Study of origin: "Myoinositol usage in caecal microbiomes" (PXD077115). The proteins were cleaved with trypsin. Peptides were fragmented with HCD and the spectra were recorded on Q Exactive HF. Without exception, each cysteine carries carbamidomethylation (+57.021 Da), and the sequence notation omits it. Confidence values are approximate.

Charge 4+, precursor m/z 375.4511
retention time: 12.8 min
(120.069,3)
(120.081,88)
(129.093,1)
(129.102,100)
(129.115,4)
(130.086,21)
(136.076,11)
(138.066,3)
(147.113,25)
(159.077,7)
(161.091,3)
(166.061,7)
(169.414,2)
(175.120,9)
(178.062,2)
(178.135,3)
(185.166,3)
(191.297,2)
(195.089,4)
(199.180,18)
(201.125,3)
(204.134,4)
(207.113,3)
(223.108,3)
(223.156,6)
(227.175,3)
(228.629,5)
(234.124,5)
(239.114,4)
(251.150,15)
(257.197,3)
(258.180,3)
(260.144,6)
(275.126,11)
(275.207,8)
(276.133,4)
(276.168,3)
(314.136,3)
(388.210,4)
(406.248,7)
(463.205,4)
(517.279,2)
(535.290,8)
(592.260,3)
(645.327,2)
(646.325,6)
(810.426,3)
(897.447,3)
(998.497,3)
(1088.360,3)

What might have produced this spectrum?
ILHHTSFQEMKK
Chance of being right: 99%
Other candidates: none

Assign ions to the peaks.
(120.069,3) unknown
(120.081,88) Imm-F
(129.093,1) unknown
(129.102,100) y1-H2O
(129.115,4) unknown
(130.086,21) y1-NH3
(136.076,11) unknown
(138.066,3) unknown
(147.113,25) y1
(159.077,7) unknown
(161.091,3) unknown
(166.061,7) unknown
(169.414,2) unknown
(175.120,9) unknown
(178.062,2) unknown
(178.135,3) unknown
(185.166,3) unknown
(191.297,2) unknown
(195.089,4) unknown
(199.180,18) a2
(201.125,3) unknown
(204.134,4) unknown
(207.113,3) unknown
(223.108,3) unknown
(223.156,6) unknown
(227.175,3) b2
(228.629,5) unknown
(234.124,5) unknown
(239.114,4) internal-HT
(251.150,15) b4++
(257.197,3) y2-H2O
(258.180,3) y2-NH3
(260.144,6) internal-MK
(275.126,11) internal-HH
(275.207,8) y2
(276.133,4) internal-FQ
(276.168,3) unknown
(314.136,3) unknown
(388.210,4) internal-LHH
(406.248,7) y3
(463.205,4) internal-HHTS
(517.279,2) y4-H2O
(535.290,8) y4
(592.260,3) unknown
(645.327,2) unknown
(646.325,6) y5-NH3
(810.426,3) unknown
(897.447,3) y7
(998.497,3) y8
(1088.360,3) unknown

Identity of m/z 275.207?
The identity of the m/z 275.207 peak is y2: the last 2 residues (KK), charge 1+.

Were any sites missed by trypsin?
1, namely after K11.

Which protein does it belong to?
Sulfotransferase (SULT1E1, F1NMA2), residues 222 to 233.